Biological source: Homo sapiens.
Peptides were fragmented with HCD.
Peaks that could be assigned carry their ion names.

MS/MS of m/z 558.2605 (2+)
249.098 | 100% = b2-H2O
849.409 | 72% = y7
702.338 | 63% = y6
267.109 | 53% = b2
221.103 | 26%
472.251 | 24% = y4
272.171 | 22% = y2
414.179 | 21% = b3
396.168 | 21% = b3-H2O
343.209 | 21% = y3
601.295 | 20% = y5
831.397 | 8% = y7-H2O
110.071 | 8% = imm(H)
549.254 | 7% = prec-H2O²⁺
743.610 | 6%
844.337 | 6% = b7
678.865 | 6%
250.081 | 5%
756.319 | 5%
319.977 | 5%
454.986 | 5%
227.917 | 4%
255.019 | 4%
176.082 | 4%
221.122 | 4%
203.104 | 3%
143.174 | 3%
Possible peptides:
* EHFTEEAPR (confidence 99%)
Formula: C48H70N14O17 | Theoretical neutral mass: 1114.5043 Da | Precursor error: +1.9 ppm | Intensity explained: 85%